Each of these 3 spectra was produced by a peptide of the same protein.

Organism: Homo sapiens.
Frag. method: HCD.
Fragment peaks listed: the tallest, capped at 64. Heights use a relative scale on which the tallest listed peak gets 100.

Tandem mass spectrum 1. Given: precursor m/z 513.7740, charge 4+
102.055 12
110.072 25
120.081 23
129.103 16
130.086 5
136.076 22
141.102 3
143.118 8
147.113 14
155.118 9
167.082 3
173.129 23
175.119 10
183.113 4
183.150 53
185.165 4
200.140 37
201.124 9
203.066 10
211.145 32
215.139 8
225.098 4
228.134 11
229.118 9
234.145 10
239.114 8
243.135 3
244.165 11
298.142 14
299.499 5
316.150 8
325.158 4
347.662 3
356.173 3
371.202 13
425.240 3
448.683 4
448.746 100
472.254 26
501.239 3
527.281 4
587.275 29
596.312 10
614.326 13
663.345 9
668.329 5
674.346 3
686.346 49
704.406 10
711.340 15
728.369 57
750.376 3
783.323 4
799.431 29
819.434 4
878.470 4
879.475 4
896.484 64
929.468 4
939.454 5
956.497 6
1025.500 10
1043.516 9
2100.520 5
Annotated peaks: y1 at 147.11; y2 at 234.15; y3 at 371.20; y4 at 472.25; y5 at 587.28; y6 at 686.35; y7 at 799.43; y8 at 896.48; y8++ at 448.75; y8+++ at 299.50; b2 at 228.13; b5 at 614.33; b6 at 728.37; b9 at 1043.52; y1-H2O at 129.10; y1-NH3 at 130.09; y8-H2O at 878.47; b5-H2O at 596.31; b6-NH3 at 711.34; b6-NH3++ at 356.17; b8-NH3 at 939.45; b9-H2O at 1025.50; a2 at 200.14; internal SL-CO at 173.13; internal SL-H2O at 183.11; internal LP-CO at 183.15; internal SL at 201.12; internal DS at 203.07; internal LP at 211.15; internal HS at 225.10; internal LD at 229.12; internal TH at 239.11; internal LDS-H2O at 298.14; internal LDS at 316.15; internal PLVD at 425.24; internal RETN at 501.24; internal PLVDTH at 663.35; immonium E at 102.06; immonium H at 110.07; y8-H2O isotope at 879.48
Putative peptide: NLRETNLDSLPLVDTHSK (near certain)

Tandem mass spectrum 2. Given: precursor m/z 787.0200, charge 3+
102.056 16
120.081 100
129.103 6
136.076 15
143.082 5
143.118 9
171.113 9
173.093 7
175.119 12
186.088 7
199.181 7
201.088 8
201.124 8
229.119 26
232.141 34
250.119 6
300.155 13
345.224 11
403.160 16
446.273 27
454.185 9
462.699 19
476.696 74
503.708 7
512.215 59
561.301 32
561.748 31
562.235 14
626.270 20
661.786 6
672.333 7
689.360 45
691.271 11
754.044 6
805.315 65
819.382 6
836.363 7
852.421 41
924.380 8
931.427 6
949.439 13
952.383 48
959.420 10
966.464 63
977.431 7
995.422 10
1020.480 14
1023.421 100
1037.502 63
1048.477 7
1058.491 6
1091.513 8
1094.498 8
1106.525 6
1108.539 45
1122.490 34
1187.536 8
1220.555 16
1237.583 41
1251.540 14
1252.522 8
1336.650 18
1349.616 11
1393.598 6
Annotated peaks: y1 at 175.12; y2 at 232.14; y3 at 345.22; y4 at 446.27; y5 at 561.30; y6 at 689.36; y7 at 852.42; y8 at 966.46; y9 at 1037.50; y10 at 1108.54; y11 at 1237.58; y12 at 1336.65; b4 at 562.24; b5 at 691.27; b6 at 805.32; b6++ at 403.16; b7 at 952.38; b7++ at 476.70; b8 at 1023.42; b8++ at 512.22; b9 at 1122.49; b9++ at 561.75; b10 at 1251.54; b10++ at 626.27; b11++ at 661.79; b12 at 1393.60; y6-NH3 at 672.33; y8-NH3 at 949.44; y9-NH3 at 1020.48; y10-NH3 at 1091.51; y11-NH3 at 1220.56; b8-CH4SO at 959.42; b9-CH4SO at 1058.49; b10-CH4SO at 1187.54; a8 at 995.42; a9 at 1094.50; internal AA at 143.08; internal AV-CO at 143.12; internal AV at 171.11; internal EA-CO at 173.09; internal AN at 186.09; internal EA at 201.09; internal VE-CO at 201.12; internal VE at 229.12; internal AVE at 300.16; immonium E at 102.06; immonium F at 120.08; immonium Y at 136.08
Putative peptide: REM[+15.9949]EENFAVEAANYQDTIGR (very likely)

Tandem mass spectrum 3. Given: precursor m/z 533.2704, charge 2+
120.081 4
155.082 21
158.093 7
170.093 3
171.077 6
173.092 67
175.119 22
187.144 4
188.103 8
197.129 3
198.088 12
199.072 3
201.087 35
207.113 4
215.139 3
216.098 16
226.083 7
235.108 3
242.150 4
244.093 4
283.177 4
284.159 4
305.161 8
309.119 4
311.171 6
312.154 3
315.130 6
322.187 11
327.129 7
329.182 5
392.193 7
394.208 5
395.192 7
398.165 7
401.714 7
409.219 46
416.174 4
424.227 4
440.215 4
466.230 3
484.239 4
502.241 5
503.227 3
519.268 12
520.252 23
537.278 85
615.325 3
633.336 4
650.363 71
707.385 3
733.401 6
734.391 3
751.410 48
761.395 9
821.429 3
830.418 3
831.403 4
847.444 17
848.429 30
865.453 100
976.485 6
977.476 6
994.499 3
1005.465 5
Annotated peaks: y1 at 175.12; y2 at 322.19; y3 at 409.22; y4 at 537.28; y5 at 650.36; y6 at 751.41; y7 at 865.45; y8 at 994.50; b2 at 201.09; b3 at 315.13; b4 at 416.17; y1-NH3 at 158.09; y2-NH3 at 305.16; y3-NH3 at 392.19; y4-H2O at 519.27; y4-NH3 at 520.25; y5-NH3 at 633.34; y6-H2O at 733.40; y6-NH3 at 734.39; y7-H2O at 847.44; y7-NH3 at 848.43; y7-H2O++ at 424.23; y8-H2O at 976.49; y8-NH3 at 977.48; b4-H2O at 398.17; a2 at 173.09; internal TL-CO at 187.14; internal NT-CO at 188.10; internal TL-H2O at 197.13; internal NT-H2O at 198.09; internal SF-CO at 207.11; internal TL at 215.14; internal NT at 216.10; internal EN-H2O at 226.08; internal SF at 235.11; internal LQ at 242.15; internal EN at 244.09; internal NTL-H2O at 311.17; internal NTL at 329.18; immonium F at 120.08
Putative peptide: AENTLQSFR (near certain)

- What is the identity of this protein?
  Vimentin (VIM, P08670).

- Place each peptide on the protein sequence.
  AENTLQSFR (199-207), REMEENFAVEAANYQDTIGR (345-364), NLRETNLDSLPLVDTHSK (422-439).

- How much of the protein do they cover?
  47 of 466 amino acid residues (10%).